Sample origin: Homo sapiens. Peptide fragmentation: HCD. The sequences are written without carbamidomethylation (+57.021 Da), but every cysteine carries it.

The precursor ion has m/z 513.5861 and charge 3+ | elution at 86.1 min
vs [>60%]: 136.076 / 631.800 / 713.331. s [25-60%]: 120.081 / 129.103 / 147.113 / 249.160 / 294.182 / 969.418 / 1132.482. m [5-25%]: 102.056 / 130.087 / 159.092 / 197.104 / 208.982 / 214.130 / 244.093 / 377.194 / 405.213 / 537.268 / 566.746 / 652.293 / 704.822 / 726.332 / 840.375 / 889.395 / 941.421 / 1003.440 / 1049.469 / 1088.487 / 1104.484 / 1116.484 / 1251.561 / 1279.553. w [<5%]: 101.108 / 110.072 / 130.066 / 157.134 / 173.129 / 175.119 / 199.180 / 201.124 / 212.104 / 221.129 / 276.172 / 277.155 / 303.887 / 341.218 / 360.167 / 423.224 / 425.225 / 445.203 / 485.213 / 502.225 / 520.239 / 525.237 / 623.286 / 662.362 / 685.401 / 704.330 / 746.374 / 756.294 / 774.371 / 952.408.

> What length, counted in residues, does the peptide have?
It contains 12 residues.

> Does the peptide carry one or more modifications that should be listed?
No.

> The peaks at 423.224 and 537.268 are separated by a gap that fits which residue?
The residue mass of asparagine (N) is 114.043, which matches the gap of 114.044.

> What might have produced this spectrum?
LYGRPNWDNEFK (secure)

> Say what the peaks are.
147.113 is y1 +K | 294.182 is y2 +F | 423.224 is y3 +E | 537.268 is y4 +N | 652.293 is y5 +D | 952.408 is y7 +NW | 1049.469 is y8 +P | 525.237 is y8^2 | 631.800 is y10^2 +GR | 713.331 is y11^2 +Y | 277.155 is b2 +LY | 623.286 is b10^2 | 129.103 is y1-H2O | 130.087 is y1-NH3 | 276.172 is y2-H2O | 405.213 is y3-H2O | 520.239 is y4-NH3 | 704.330 is y11-H2O^2 | 704.822 is y11-NH3^2 | 249.160 is a2 | 212.104 is PN internal | 214.130 is GR internal | 244.093 is NE internal | 377.194 is YGR internal | 425.225 is GRPN internal | 756.294 is PNWDNE internal | 101.108 is immonium K | 102.056 is immonium E | 120.081 is immonium F | 136.076 is immonium Y | 159.092 is immonium W

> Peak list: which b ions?
b2 and b10.

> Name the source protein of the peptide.
NADPH oxidase 2 (CYBB, P04839), residues 510 to 521.